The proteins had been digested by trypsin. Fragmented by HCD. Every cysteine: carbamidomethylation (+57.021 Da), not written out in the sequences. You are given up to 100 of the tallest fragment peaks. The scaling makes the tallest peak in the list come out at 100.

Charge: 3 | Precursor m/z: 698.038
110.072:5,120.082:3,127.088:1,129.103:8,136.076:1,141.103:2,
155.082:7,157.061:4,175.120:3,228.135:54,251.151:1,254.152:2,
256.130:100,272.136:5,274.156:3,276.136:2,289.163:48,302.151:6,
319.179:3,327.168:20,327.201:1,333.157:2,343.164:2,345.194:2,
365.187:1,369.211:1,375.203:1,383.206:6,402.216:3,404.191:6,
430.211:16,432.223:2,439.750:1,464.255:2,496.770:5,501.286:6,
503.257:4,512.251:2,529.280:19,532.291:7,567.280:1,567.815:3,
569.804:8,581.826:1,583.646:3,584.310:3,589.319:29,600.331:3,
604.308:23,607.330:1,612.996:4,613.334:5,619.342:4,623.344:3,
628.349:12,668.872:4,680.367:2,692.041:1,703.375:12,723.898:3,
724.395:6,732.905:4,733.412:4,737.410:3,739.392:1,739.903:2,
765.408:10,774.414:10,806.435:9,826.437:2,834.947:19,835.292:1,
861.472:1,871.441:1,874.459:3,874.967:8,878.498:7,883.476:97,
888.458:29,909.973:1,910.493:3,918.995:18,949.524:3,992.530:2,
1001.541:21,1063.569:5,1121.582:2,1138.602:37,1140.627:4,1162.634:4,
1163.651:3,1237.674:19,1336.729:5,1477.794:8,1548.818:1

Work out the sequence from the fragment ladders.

From precursor m/z 698.038 and charge 3+, the neutral mass comes to 2091.092 Da.

y series, C-terminal end first, starting from the mass of water plus a proton (19.018):
y1 175.120: +156.102 = R
y2 289.163: +114.043 = N
y3 404.191: +115.028 = D
y4 503.257: +99.066 = V
y5 604.308: +101.051 = T
y6 703.375: +99.067 = V
y7 774.414: +71.039 = A
y8 888.458: +114.044 = N
y9 1001.541: +113.083 = L/I
y10 1138.602: +137.061 = H
y11 1237.674: +99.072 = V
y12 1336.729: +99.055 = V
Delta (MH+ - last y): 755.37 = a gap of unknown composition

b ladder (N-terminus first), start = proton (1.007):
b ion 157.061: +156.054 = a gap of unknown composition
b ion 256.130: +99.069 = V
b ion 327.168: +71.038 = A

b 327.168 plus y 1336.729 differs from the neutral mass plus two protons by 429.21 = a gap of unknown composition

The steps fix [gap 156.054]VA[gap 429.21]VVHLNAVTVDNR, where a mass stands for residues that they leave open. L is written for L/I.

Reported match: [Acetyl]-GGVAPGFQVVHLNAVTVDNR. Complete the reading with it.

The gap of 156.054 is [Acetyl]-GG, calculated 156.053.
The gap of 429.21 is PGFQ, calculated 429.201.
Total: 2091.086 Da calculated, 2091.092 Da from the precursor.

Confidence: near certain, 99%
Assignments:
* 175.120 = y1
* 289.163 = y2
* 404.191 = y3
* 503.257 = y4
* 604.308 = y5
* 703.375 = y6
* 774.414 = y7
* 888.458 = y8
* 1001.541 = y9
* 1138.602 = y10
* 569.804 = y10++
* 1237.674 = y11
* 619.342 = y11++
* 1336.729 = y12
* 668.872 = y12++
* 732.905 = y13++
* 806.435 = y14++
* 834.947 = y15++
* 883.476 = y16++
* 918.995 = y17++
* 612.996 = y17+++
* 157.061 = b2
* 256.130 = b3
* 327.168 = b4
* 272.136 = y2-NH3
* 1121.582 = y10-NH3
* 723.898 = y13-H2O++
* 724.395 = y13-NH3++
* 826.437 = y15-NH3++
* 874.967 = y16-NH3++
* 228.135 = a3
* 692.041 = parent-H2O+++
* 127.088 = PG-CO internal
* 155.082 = PG internal
* 251.151 = HL internal
* 276.136 = FQ internal
* 302.151 = PGF internal
* 327.201 = QVV internal
* 333.157 = GFQ internal
* 375.203 = FQV internal
* 430.211 = PGFQ internal
* 432.223 = GFQV internal
* 529.280 = PGFQV internal
* 628.349 = PGFQVV internal
* 110.072 = Imm-H
* 120.082 = Imm-F
* 613.334 = y17+++ isotope
* 733.412 = y13++ isotope